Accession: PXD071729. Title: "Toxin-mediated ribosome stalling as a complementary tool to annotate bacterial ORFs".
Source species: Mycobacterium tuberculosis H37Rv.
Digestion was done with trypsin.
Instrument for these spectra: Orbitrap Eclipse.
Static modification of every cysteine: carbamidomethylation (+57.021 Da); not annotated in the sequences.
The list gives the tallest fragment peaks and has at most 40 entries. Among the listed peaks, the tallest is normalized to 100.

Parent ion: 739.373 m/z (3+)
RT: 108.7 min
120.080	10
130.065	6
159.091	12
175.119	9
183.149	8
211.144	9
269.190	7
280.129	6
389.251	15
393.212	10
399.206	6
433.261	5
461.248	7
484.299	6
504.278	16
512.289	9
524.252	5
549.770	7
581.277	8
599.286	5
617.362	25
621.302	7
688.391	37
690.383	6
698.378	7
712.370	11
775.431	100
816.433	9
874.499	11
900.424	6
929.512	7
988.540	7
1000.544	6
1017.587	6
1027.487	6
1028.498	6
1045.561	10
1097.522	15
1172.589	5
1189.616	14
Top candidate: EAPLMGIWEGSGNVSALDTLR (prob. 99%)
Modified residues: none | Cleavages seen: 11 of 20 | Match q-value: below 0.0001 | Precursor neutral mass: 2215.097 Da
What each peak is: y(7) = 775.43, y(5) = 617.36, y(4) = 504.28, y(3) = 389.25, y(12) = 1189.62, Imm-W = 159.09, b(7) = 712.37, y(8) = 874.50, b(4)-H2O = 393.21, y(10) = 1045.56, int(PL) = 211.14, int(PLMGI) = 512.29, y(1) = 175.12, b(6)-H2O = 581.28, int(PL-CO) = 183.15, y(9) = 988.54, b(3)-H2O = 280.13, int(PLMG) = 399.21, b(9) iso1 = 1028.50, b(9) = 1027.49, b(6) = 599.29, b(5)-H2O = 524.25, y(12)-NH3 = 1172.59
Apparently also in the isolation window: TADVRPGDDVAIVGLGGVGMAALQGAVSAGAR/4 at m/z 738.64, with y(5) = 461.25, y(9) = 816.43, y(10) = 929.51, b(11) = 1097.52